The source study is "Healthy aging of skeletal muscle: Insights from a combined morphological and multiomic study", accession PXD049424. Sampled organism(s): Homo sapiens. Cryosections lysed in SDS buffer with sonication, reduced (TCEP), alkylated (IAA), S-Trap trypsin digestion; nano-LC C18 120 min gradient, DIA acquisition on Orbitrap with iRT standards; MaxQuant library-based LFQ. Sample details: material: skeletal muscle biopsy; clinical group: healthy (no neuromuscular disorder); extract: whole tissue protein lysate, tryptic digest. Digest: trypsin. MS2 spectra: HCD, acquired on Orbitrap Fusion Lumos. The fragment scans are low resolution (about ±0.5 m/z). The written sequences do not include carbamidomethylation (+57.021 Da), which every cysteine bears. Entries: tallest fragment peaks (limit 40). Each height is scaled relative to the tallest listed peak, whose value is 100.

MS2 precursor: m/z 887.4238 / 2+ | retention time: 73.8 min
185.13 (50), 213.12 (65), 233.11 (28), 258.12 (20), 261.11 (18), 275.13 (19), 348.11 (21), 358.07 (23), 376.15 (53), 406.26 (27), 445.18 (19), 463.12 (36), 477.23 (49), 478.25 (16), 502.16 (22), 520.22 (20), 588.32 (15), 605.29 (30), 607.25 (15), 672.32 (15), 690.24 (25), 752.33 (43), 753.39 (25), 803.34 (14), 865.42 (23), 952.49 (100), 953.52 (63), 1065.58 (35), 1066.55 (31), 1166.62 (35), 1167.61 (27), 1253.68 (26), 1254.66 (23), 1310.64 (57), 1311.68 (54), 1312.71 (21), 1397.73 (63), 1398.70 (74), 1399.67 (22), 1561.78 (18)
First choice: DPYSGSTISLFQAMQK as its M+1 isotope
Confidence: low
Marked peaks:
- 185.13: a2
- 213.12: b2
- 258.12: y2-NH3
- 275.13: y2
- 348.11: a3
- 358.07: b3-H2O
- 376.15: b3
- 406.26: y3
- 445.18: b4-H2O
- 463.12: b4
- 477.23: y4
- 478.25: y4+i
- 502.16: b5-H2O
- 520.22: b5
- 588.32: y5-NH3
- 605.29: y5
- 607.25: b6
- 690.24: b7-H2O
- 752.33: y6
- 753.39: y6+i
- 803.34: b8-H2O
- 865.42: y7
- 952.49: y8
- 953.52: y8+i
- 1065.58: y9
- 1166.62: y10
- 1167.61: y10+i
- 1253.68: y11
- 1254.66: y11+i
- 1310.64: y12
- 1311.68: y12+i
- 1397.73: y13